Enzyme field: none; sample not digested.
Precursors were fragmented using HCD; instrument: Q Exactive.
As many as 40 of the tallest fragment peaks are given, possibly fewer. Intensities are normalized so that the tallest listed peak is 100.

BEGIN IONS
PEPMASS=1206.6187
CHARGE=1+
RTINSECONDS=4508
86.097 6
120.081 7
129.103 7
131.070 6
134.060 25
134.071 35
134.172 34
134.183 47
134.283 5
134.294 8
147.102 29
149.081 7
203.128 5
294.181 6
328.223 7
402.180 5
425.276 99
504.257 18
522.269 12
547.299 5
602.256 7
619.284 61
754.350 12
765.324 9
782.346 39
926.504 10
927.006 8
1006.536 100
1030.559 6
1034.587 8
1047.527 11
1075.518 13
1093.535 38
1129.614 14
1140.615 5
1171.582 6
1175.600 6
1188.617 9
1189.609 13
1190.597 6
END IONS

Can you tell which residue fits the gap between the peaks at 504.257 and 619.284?
The gap is 115.027, which matches aspartate (D), residue mass 115.027.

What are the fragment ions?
{"328.223": "y3 +PVL", "425.276": "y4 +P", "1006.536": "y8", "504.257": "b4", "619.284": "b5 +D", "782.346": "b6 +Y", "1075.518": "b9 +PPV", "602.256": "b5-NH3", "765.324": "b6-NH3", "754.350": "a6", "1047.527": "a9", "294.181": "internal-PPV", "86.097": "imm L/I", "120.081": "imm F"}

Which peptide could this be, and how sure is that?
AEFRDYPPVL (confident, 99%)

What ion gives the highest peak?
The identity of the m/z 1006.536 peak is y8: the last 8 residues (FRDYPPVL), charge 1+.

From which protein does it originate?
Transcription elongation factor SPT6 (SUPT6H, Q7KZ85), residues 901 to 910.

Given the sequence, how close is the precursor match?
Computed m/z 1206.6154, giving +2.8 ppm error.

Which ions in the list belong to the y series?
y3, y4 and y8.